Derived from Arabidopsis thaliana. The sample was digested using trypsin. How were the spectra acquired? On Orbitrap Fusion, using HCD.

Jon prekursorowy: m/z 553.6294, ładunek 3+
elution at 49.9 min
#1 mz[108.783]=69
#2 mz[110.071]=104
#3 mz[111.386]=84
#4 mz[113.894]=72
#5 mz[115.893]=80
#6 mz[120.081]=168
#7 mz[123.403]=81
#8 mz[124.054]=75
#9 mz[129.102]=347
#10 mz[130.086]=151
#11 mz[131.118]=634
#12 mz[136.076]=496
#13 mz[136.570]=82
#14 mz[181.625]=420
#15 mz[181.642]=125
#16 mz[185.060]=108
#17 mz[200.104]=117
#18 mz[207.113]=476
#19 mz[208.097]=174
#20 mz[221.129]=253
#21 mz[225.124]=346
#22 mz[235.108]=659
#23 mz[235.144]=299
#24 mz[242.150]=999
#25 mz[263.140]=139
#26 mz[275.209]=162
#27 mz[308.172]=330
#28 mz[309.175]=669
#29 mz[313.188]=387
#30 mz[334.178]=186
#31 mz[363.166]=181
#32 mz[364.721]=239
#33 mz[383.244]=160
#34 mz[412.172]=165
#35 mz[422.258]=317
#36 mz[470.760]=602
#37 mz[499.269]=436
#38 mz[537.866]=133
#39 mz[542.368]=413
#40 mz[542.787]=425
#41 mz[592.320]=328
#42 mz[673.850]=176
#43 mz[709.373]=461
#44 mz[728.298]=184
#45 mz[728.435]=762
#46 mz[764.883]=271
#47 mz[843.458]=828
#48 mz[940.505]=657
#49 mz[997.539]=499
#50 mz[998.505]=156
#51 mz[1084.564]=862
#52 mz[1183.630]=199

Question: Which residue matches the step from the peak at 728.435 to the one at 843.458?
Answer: That is a gap of 115.023, so it matches asparagine (N) with deamidation (residue mass 115.027).

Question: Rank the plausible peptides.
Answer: LQAYVSGPN[Deamidated]GEGPLKK (99%)

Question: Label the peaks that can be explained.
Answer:
- b2, 242.150
- y11, 1084.564
- y8, 843.458
- y7, 728.435
- internal AY, 235.108
- y9, 940.505
- y9(2+), 470.760
- y10, 997.539
- Imm-Y, 136.076
- internal AY-28, 207.113
- y14(2+), 709.373
- y10(2+), 499.269
- y11(2+), 542.787
- y5, 542.368
- b3, 313.188
- y1-18, 129.102
- b2-17, 225.124
- y12(2+), 592.320
- internal YV-28, 235.144
- y15-17(2+), 764.883
- y7(2+), 364.721
- y12, 1183.630
- internal AYV, 334.178
- internal QAY, 363.166
- y13(2+), 673.850
- y2, 275.209
- y1-17, 130.086
- internal YV, 263.140
- internal QA, 200.104

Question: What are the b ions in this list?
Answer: b2 and b3.